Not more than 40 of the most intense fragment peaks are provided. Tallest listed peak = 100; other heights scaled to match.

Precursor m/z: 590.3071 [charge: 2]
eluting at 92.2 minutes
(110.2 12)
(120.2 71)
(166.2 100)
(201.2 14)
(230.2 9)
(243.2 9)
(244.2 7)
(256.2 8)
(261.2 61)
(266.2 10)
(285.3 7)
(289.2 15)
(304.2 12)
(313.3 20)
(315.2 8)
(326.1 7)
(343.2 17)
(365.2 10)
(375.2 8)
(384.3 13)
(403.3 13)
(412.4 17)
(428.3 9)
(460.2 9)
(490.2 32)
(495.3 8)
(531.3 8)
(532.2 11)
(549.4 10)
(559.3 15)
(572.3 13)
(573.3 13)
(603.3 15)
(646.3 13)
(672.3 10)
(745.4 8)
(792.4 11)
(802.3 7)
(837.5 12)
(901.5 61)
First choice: VGVGVM(ox)LNDIF
Certainty: 0.65
Lower-ranked matches: VGVGVM(ox)LNDLF, probability 0.35
I/L variants: identical fragment masses.
Measured neutral mass: 1178.600 Da
Fragment assignments (top candidate):
ion	m/z
y1	166.2
immonium F	120.2
b9	901.5
y2-H2O	261.2
b4	313.3
b5	412.4
b6	559.3
a5	384.3
b7	672.3
a6	531.3
b3	256.2
a4	285.3

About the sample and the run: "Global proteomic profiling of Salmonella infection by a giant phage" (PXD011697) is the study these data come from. The sample: organism: Salmonella enterica serovar Typhimurium; material: cells; medium: M9CA medium with glucose. enzyme=trypsin. The mass spectrometer used for acquisition was Orbitrap Fusion Lumos. Fragment masses are of low resolution, good to about 0.5 m/z.